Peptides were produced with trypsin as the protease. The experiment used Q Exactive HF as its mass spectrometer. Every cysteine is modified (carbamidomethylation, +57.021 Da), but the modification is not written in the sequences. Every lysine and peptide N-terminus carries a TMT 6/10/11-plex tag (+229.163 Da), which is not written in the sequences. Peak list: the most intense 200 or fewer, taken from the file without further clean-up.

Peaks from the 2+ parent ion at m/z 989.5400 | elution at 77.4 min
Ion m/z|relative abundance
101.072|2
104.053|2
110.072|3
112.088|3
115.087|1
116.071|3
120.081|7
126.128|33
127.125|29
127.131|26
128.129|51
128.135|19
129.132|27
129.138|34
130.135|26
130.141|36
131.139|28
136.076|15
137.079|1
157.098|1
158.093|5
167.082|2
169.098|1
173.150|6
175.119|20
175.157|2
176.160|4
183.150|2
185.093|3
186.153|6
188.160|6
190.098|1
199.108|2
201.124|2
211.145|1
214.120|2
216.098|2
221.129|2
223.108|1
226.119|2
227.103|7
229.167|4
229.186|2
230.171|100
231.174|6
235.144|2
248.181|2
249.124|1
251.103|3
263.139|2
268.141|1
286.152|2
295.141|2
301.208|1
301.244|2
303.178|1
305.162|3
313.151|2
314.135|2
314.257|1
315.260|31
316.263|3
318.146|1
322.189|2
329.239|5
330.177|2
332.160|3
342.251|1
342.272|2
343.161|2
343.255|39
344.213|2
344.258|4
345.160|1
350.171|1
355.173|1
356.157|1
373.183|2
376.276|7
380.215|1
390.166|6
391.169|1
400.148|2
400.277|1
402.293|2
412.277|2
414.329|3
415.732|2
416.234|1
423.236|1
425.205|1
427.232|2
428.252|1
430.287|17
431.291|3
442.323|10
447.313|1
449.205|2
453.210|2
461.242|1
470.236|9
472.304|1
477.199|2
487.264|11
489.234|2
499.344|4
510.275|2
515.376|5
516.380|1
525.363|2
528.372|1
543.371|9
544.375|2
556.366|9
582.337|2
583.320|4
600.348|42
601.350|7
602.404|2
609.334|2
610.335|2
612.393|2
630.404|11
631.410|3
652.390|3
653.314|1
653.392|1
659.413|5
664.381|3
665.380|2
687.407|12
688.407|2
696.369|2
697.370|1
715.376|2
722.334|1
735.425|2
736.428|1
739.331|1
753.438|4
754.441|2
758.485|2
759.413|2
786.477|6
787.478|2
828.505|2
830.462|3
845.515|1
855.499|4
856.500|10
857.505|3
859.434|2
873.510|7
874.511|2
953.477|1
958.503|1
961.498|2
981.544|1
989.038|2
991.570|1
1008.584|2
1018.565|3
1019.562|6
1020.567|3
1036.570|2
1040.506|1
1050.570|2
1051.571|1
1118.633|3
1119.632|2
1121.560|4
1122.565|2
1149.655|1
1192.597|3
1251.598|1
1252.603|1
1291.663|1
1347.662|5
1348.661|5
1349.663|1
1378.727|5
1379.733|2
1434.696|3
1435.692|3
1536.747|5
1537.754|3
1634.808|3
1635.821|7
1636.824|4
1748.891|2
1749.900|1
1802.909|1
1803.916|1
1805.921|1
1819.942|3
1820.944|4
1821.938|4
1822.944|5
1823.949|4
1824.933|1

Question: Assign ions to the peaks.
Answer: 175.119 -> y1 +R | 303.178 -> y2 +Q | 487.264 -> y4 +PS | 600.348 -> y5 +L | 715.376 -> y6 +D | 1192.597 -> y10 | 1291.663 -> y11 +V | 1536.747 -> y14 +GGM | 1635.821 -> y15 +V | 343.255 -> b1 +L | 442.323 -> b2 +V | 499.344 -> b3 +G | 556.366 -> b4 +G | 687.407 -> b5 +M | 786.477 -> b6 +V | 873.510 -> b7 +S | 1036.570 -> b8 +Y | 1149.655 -> b9 +L | 1378.727 -> b11 +ND | 158.093 -> y1-NH3 | 286.152 -> y2-NH3 | 373.183 -> y3-NH3 | 470.236 -> y4-NH3 | 582.337 -> y5-H2O | 583.320 -> y5-NH3 | 855.499 -> b7-H2O | 1018.565 -> b8-H2O | 315.260 -> a1 | 414.329 -> a2 | 528.372 -> a4 | 659.413 -> a5 | 758.485 -> a6 | 845.515 -> a7 | 1008.584 -> a8 | 157.098 -> VG internal | 167.082 -> PS-H2O internal | 183.150 -> LP-CO internal | 185.093 -> PS internal | 211.145 -> LP internal | 214.120 -> VGG internal | 216.098 -> SQ internal | 223.108 -> SY-CO internal | 251.103 -> SY internal | 295.141 -> PSQ-H2O internal | 313.151 -> PSQ internal | 318.146 -> MVS internal | 332.160 -> VSY-H2O internal | 343.161 -> LND internal | 345.160 -> VGGM internal | 350.171 -> VSY internal | 101.072 -> Q immonium | 104.053 -> M immonium | 112.088 -> R-NH3 immonium | 136.076 -> Y immonium | 230.171 -> intact tag | 126.128 -> reporter | 127.125 -> reporter | 127.131 -> reporter | 128.129 -> reporter | 128.135 -> reporter | 129.132 -> reporter | 129.138 -> reporter | 130.135 -> reporter | 130.141 -> reporter | 131.139 -> reporter | 137.079 -> Y immonium M+1 | 231.174 -> intact tag M+1 | 316.263 -> a1 M+1 | 344.258 -> b1 M+1 | 601.350 -> y5 M+1 | 688.407 -> b5 M+1 | 787.478 -> b6 M+1 | 874.511 -> b7 M+1 | 1379.733 -> b11 M+1 | 1537.754 -> y14 M+1 | 1636.824 -> y15 M+1

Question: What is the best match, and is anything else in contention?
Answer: LVGGMVSYLNDLPSQR, probability 0.99

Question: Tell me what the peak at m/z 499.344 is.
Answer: m/z 499.344 is labelled b3, which refers to the first 3 residues (LVG), charge 1+.